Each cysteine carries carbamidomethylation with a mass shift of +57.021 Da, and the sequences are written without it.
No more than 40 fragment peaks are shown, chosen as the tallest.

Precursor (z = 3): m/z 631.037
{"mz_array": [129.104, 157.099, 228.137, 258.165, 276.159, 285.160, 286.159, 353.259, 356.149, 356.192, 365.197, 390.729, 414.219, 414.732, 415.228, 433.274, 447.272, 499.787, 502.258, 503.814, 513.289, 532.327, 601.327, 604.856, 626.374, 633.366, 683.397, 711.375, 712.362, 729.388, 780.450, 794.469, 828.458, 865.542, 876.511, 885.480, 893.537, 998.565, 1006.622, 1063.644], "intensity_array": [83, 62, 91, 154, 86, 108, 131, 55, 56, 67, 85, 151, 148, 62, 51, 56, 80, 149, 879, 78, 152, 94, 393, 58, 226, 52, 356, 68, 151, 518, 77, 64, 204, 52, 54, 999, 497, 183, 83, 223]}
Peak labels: 893.537: b(8), 683.397: b(6), 626.374: b(5), 1063.644: b(10), 258.165: a(2), 513.289: b(4), 414.219: b(3), 286.159: b(2), 276.159: y(2), 1006.622: b(9), 129.104: y(1)-H2O, 780.450: b(7), 876.511: b(8)-NH3, 865.542: a(8)
Best candidate: WVQVLGPLIGVQ(deam)VPKEK
Posterior probability: 0.70
Not ruled out: WVQVLGPLIGVQVPKEK as its M+1 isotope (0.30)
Organism: Homo sapiens

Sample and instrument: Species sampled: Homo sapiens. The experiment used HCD for fragmentation.